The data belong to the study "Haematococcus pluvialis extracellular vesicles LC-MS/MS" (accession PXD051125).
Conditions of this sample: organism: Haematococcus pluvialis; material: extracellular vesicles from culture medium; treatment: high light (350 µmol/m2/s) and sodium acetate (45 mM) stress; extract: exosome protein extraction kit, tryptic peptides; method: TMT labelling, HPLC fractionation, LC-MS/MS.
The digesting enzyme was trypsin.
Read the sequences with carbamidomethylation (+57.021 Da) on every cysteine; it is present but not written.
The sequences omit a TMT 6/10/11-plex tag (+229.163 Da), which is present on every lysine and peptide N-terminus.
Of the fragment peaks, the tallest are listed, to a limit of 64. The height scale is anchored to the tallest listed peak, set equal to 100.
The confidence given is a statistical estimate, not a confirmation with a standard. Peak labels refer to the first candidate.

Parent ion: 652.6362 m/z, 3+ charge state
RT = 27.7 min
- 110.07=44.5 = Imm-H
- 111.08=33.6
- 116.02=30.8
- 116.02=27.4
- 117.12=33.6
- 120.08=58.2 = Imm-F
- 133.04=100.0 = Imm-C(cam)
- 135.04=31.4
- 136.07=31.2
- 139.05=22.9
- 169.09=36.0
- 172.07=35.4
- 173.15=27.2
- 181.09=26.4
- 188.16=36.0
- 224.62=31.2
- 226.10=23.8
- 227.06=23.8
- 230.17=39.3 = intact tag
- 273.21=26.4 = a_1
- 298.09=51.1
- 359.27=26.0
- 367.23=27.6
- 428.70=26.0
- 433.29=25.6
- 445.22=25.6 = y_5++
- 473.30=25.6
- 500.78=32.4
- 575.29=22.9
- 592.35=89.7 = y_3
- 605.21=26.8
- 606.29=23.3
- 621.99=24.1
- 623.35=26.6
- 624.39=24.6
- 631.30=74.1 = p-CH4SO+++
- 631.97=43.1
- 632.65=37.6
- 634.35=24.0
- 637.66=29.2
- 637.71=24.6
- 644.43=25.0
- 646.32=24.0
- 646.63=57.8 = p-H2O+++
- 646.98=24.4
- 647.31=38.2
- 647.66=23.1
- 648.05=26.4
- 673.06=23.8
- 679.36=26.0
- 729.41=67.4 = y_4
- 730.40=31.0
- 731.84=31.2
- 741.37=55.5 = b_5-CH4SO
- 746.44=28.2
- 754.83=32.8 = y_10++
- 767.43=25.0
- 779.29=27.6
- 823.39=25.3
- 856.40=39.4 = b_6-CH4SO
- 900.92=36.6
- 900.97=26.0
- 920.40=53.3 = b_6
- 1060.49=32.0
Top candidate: AM(+15.99)PEMDFCHSEK - 25%; else something unlisted - 75%
Measured neutral mass: 1954.887 Da